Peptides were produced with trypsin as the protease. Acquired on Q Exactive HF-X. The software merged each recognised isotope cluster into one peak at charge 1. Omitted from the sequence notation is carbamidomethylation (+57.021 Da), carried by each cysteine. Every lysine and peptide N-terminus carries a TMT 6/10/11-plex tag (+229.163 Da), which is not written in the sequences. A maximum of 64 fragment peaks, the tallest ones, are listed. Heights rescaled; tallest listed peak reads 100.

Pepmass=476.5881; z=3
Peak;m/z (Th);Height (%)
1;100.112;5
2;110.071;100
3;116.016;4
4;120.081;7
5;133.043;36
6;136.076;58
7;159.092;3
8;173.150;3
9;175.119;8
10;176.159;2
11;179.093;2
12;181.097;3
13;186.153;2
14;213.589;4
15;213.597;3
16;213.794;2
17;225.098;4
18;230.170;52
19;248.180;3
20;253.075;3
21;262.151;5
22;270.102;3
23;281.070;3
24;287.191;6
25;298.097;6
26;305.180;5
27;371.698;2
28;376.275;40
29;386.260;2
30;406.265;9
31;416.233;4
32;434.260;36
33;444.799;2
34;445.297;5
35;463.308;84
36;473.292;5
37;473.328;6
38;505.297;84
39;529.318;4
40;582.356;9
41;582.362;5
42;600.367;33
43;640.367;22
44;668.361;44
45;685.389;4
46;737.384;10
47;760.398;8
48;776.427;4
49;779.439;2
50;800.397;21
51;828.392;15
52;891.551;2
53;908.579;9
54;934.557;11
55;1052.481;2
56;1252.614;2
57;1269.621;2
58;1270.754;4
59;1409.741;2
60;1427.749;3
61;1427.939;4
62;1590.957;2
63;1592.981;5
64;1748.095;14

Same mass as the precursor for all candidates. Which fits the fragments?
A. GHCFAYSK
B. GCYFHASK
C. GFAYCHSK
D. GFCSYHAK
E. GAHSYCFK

Which one? C, GFAYCHSK.

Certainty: secure
Fragment ions: 376.28 (y1), 463.31 (y2), 600.37 (y3), 760.40 (y4), 287.19 (b1), 434.26 (b2), 505.30 (b3), 668.36 (b4), 828.39 (b5), 1052.48 (b7), 445.30 (y2-H2O), 582.36 (y3-H2O), 371.70 (y4-H2O++), 406.27 (a2), 640.37 (a4), 800.40 (a5), 1427.75 (p), 225.10 (int. HS), 270.10 (int. CH-CO), 298.10 (int. CH), 110.07 (imm(H)), 120.08 (imm(F)), 133.04 (imm(C(cam))), 136.08 (imm(Y)), 230.17 (cleaved tag)